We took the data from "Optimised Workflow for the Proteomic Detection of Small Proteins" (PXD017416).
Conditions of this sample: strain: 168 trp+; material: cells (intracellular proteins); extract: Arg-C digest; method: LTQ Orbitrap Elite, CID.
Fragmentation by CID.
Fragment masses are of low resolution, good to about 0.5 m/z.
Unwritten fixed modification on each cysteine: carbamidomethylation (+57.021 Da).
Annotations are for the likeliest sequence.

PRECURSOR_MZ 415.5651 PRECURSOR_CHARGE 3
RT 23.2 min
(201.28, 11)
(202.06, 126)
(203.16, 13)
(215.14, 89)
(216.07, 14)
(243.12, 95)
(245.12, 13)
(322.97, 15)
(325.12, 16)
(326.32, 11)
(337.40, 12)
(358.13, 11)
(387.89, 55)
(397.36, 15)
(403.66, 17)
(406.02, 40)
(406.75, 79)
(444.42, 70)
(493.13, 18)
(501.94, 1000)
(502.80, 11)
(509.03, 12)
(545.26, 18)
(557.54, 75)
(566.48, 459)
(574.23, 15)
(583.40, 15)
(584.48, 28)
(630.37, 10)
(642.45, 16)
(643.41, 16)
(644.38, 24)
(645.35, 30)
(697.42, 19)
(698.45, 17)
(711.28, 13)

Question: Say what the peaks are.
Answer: 387.89 y(6)²⁺ | 444.42 y(7)²⁺ +I | 501.94 y(8)²⁺ +D | 566.48 y(9)²⁺ +E | 243.12 b(2) +IE | 557.54 y(9)-H2O²⁺ | 215.14 a(2)

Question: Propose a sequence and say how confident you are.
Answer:
- IEDITKEQLR	99%

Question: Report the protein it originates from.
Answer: Large ribosomal subunit protein bL19 (rplS, O31742), residues 5 to 14.

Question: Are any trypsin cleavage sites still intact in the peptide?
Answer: The number of missed sites is 1: after K6.